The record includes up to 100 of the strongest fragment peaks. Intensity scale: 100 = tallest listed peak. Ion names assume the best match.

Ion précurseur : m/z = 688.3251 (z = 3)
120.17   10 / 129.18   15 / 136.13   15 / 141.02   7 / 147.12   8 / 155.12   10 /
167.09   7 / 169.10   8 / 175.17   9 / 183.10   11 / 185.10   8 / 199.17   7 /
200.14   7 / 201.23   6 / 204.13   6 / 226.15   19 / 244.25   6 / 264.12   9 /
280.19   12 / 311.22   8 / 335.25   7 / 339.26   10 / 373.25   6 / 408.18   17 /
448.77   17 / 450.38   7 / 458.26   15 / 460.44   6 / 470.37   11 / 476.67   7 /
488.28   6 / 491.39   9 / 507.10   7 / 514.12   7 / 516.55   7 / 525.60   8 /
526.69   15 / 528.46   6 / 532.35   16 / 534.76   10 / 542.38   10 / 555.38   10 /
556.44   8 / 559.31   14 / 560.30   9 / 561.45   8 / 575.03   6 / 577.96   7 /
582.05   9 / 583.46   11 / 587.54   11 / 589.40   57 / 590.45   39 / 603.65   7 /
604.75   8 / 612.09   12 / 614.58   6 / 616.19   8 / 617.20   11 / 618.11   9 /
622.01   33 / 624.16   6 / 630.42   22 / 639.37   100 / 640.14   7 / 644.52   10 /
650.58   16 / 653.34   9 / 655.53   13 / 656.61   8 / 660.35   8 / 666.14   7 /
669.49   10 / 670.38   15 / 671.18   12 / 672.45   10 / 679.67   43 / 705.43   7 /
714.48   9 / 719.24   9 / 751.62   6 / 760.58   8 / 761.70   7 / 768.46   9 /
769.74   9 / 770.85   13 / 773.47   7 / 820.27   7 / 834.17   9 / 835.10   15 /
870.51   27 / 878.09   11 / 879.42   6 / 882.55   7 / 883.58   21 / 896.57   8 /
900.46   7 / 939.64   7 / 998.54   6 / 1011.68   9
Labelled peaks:
y1 +K 147.12
y5 532.35
y6 +H 669.49
y9 +GGL 896.57
y9^2+ 448.77
y10 +D 1011.68
y13^2+ +PSY 679.67
y18^3+ 622.01
b8 705.43
b11^2+ +PSY 526.69
y4-17 458.26
y9-17 879.42
y14-98^2+ 714.48
y17-98^2+ 835.10
b2 or y1-18 129.18
imm(Y) 136.13
Sequence: AGAPGALS[Phospho]PSYDGGLHGLQSK
Est. probability: 90%
Other possibilities: AGAPGALSPS[Phospho]YDGGLHGLQSK 5%
The fragments leave the site open.
Modified residues: phosphorylation on S8
Theoretical neutral mass: 2061.9521 Da
Error: +0.7 ppm
Share of listed intensity explained: 20%
Cleavages seen: 7 of 20
From protein: Transcription factor E2-alpha (TCF3, P15923)
Protein's organism: Homo sapiens
Neutral mass: 2061.953 Da
Stretches of unproven order: A1-A3, P4-S8, P9-Y11, G13-L15, G17-S20

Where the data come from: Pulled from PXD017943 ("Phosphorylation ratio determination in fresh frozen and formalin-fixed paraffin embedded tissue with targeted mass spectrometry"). Species of origin: Homo sapiens. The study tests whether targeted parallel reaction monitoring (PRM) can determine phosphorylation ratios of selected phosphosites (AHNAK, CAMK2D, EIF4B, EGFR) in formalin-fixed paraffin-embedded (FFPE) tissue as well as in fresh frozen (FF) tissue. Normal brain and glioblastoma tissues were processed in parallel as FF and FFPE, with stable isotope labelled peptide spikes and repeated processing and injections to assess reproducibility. For these measurements the instrument was Orbitrap Fusion Lumos. Low-resolution MS/MS; allow 0.5 m/z on fragment masses.